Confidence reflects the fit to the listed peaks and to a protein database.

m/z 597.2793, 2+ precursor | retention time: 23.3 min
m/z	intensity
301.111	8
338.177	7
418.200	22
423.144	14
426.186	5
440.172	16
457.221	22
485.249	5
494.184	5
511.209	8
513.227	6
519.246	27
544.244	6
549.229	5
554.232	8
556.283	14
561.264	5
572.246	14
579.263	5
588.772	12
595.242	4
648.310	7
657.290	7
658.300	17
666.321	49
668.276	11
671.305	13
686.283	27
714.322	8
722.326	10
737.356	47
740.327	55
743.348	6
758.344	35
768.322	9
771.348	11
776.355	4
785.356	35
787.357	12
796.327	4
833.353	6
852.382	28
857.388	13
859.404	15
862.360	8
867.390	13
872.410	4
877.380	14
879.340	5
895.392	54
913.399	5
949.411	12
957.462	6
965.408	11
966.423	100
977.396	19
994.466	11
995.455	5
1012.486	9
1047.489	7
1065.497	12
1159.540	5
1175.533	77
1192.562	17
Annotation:
301.111,internal NDA
338.177,internal THV
418.200,y3
440.172,b4-NH3
457.221,b8²⁺
485.249,internal FTHV
511.209,b5-NH3
519.246,y4
588.772,precursor-NH3²⁺
648.310,y5-H2O
657.290,b6-H2O
666.321,y5
737.356,y6
758.344,b7-H2O
776.355,b7
852.382,y7
895.392,b8-H2O
913.399,b8
949.411,y8-NH3
966.423,y8
994.466,b9-H2O
995.455,b9-NH3
1012.486,b9
1047.489,y9-H2O
1065.497,y9
Ranking: {"QVNDAFTHVY": "firm"}
Calculated mass: 1192.5513 Da
Error: -6.1 ppm
Matched intensity: 50%
Backbone bonds with an ion: 9 of 9
Taxon: Homo sapiens
Observed mass: 1192.544 Da
Order taken from the database: none

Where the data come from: This sample is of Homo sapiens origin. Conditions of this sample: material: pleural effusion cells; clinical group: epithelioid malignant pleural mesothelioma; extract: HLA class I peptides (W6/32 immunoprecipitation). Peptides analyzed as is, no protease digest. Measured on Bruker Daltonics timsTOF series.